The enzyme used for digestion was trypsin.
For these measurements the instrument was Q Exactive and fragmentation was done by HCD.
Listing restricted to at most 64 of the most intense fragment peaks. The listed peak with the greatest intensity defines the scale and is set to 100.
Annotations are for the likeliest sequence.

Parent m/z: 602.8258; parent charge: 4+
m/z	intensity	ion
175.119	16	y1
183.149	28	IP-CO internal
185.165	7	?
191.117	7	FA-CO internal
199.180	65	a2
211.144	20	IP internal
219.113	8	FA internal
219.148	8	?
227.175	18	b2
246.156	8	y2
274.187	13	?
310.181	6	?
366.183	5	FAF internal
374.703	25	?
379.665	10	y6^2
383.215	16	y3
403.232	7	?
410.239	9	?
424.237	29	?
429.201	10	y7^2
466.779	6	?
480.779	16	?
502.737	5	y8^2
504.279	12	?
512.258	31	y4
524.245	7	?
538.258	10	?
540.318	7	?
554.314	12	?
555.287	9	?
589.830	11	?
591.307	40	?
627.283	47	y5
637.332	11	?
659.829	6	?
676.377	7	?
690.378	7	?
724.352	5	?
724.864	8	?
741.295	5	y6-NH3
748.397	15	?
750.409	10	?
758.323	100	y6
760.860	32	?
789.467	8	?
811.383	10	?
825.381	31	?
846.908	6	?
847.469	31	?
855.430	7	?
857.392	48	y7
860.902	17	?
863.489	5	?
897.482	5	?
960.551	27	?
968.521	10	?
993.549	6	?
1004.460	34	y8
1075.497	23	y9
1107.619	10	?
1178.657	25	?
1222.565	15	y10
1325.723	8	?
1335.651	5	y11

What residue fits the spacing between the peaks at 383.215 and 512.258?
The difference is 129.043, which corresponds to glutamate (E), residue mass 129.043.

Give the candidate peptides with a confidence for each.
LIPLLGTHEVIFAFVMDEHAR
Conf.: secure, 99%
Competing matches: none in contention

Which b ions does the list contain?
b2.